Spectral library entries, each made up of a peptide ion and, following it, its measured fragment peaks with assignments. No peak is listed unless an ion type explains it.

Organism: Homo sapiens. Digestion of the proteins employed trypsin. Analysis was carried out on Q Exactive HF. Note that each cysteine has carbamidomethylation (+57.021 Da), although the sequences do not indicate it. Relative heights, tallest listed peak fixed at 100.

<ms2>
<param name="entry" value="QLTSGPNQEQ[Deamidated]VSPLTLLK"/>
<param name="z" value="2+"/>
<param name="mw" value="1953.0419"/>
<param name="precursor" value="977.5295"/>
<mz_values>147.112 212.103 214.155 215.139 242.149 260.196 326.170 343.196 373.278 474.326 684.461 734.407 771.499 809.385 870.563 968.512 999.598 1128.640 1239.675 1256.710 1467.800 1524.821 1611.852 1712.910</mz_values>
<intensity_values>55 11 20 14 39 20 20 22 21 23 64 16 100 20 40 51 58 62 16 22 59 45 40 36</intensity_values>
<label>"y_1" "int PN" "a_2" "int LT" "b_2" "y_2" "b_3-NH3" "b_3" "y_3" "y_4" "y_6" "y_13^2" "y_7" "b_8-NH3" "y_8" "precursor-H2O^2" "y_9" "y_10" "y_11-NH3" "y_11" "y_13" "y_14" "y_15" "y_16"</label>
</ms2>
Conf.: 0.99

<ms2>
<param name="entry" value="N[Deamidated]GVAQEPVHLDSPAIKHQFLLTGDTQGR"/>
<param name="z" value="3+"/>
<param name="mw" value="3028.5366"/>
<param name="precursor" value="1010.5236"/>
<mz_values>272.122 343.159 454.196 461.243 600.256 633.293 686.846 734.341 750.900 847.421 888.948 935.003 960.508 961.967 1004.820 1046.540 1107.578 1161.551 1215.658 1235.628 1335.661 1372.679 1529.742 1657.842</mz_values>
<intensity_values>14 9 10 52 19 15 39 42 16 34 14 11 35 12 13 11 100 18 84 59 12 52 39 33</intensity_values>
<label>"b_3" "b_4" "b_5-NH3" "y_4" "b_6" "y_6" "y_12^2" "y_7" "y_13^2" "y_8" "b_17-H2O^2" "y_17^2" "y_9" "b_18^2" "precursor-NH3^3" "b_10" "y_10" "b_11" "y_22^2" "y_11" "b_25^2" "y_12" "b_15" "b_16"</label>
</ms2>
Conf.: 0.95